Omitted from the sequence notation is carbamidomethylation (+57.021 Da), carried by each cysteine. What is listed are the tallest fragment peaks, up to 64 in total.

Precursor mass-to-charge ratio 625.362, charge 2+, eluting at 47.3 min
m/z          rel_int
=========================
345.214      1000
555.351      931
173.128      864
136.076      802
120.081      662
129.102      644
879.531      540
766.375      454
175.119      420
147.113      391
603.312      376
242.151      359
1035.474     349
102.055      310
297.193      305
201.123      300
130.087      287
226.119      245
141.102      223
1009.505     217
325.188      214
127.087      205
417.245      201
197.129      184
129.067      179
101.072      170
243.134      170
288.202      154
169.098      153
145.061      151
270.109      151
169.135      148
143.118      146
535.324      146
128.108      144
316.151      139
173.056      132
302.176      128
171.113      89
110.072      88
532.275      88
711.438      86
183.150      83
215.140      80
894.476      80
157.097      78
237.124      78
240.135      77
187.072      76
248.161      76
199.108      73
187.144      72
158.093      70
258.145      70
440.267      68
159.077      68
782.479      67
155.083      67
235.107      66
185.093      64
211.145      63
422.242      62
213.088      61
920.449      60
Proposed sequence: GAIEPAGVPLPTK (confidence 99%)
Calculated monoisotopic mass: 1248.7078 Da | Explained intensity: 40% | Bonds covered: 9 of 12 | Protein: Uncharacterized protein (PTTT1_LOCUS48312, A0A8J9SEJ9) | Species: Phaeodactylum tricornutum | Order not shown by the fragments: G1-A2, G7-V8, P9-L10
Matched peaks:
345.21,y3
555.35,y5
129.10,y1-H2O
879.53,y9
147.11,y1
242.15,b3
102.06,immonium E
130.09,y1-NH3
226.12,int PAG
325.19,int PAGV
129.07,b2
101.07,a2
535.32,int PAGVPL
711.44,y7
248.16,y2
440.27,y9++
782.48,y8
422.24,int PAGVP

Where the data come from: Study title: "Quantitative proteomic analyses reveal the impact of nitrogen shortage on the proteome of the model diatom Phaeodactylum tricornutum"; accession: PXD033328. Source species: Phaeodactylum tricornutum. Sample details: strain: Pt1 CCMP2561; material: cells; time: 7 days. The proteins underwent trypsin digestion. Setup: Q Exactive HF, HCD.